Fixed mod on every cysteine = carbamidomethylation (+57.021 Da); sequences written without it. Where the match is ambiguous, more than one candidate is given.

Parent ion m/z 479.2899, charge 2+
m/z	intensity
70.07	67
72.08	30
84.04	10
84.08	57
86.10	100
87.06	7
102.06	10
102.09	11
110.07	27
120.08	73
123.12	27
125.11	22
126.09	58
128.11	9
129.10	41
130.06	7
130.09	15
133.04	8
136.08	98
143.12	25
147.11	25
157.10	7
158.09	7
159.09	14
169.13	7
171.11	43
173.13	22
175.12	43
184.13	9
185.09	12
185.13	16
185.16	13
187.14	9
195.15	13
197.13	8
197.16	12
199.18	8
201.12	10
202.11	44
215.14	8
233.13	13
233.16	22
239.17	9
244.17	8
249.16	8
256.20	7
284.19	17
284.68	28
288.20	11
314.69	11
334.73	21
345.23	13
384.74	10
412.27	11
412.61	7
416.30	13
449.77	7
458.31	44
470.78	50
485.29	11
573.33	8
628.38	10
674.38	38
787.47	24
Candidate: GILTSTPIR, very high, 98%
Formula: C42H76N12O13
Monoisotopic mass: 956.5655 Da
Mass error: -0.2 ppm
Explained intensity: 29%
Backbone bonds with an ion: 4 of 8
Observed mass: 956.565 Da
Peak labels: immonium P = 70.07 | immonium L/I = 86.10 | a2 = 143.12 | y1-17 = 158.09 | b2 = 171.11 | y1 = 175.12 | a3 = 256.20 | y2 = 288.20 | precursor-17^2 = 470.78 | y6 = 674.38 | y7 = 787.47

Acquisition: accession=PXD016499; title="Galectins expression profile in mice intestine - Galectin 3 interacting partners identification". The material is from Mus musculus. Sample details: strain: C57BL/6; material: jejunum enterocytes. The protease here was trypsin. The fragments were produced by HCD.